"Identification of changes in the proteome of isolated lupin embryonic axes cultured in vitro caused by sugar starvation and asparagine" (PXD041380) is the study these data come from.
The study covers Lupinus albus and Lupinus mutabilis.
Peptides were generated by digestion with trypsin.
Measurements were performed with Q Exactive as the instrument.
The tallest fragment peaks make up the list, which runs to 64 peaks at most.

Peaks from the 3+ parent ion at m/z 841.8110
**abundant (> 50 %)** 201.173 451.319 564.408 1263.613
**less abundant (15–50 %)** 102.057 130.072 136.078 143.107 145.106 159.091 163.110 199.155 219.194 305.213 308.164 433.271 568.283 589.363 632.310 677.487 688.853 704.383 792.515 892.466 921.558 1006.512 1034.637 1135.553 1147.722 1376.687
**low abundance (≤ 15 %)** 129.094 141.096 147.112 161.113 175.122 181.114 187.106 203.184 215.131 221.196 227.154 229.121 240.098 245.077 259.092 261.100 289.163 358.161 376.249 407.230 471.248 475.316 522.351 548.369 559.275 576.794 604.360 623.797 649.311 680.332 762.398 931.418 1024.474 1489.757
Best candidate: [iTRAQ8plex]-QGVDTSNEQLLIEDIIK[iTRAQ8plex]
Certainty: 99%
Elemental formula: C96[13C]14H187N27[15N]2O37
Theoretical neutral mass: 2522.4053 Da
From protein: Putative acid--thiol ligase (Lalb_Chr13g0298351, A0A6A5NUI5)
Position in protein: 502-518
Observed mass: 2522.411 Da
Residues the ladder does not order: G2-V3, T5-S6
Fragment annotation: 102.057 (imm. E), 245.077 (ED internal), 305.213 (tag ion), 358.161 (IED internal), 433.271 (b1), 451.319 (y1), 471.248 (LIED internal), 564.408 (y2), 589.363 (b3), 677.487 (y3), 704.383 (b4), 792.515 (y4), 892.466 (b6), 921.558 (y5), 1006.512 (b7), 1034.637 (y6), 1135.553 (b8), 1147.722 (y7), 1263.613 (b9), 1376.687 (b10)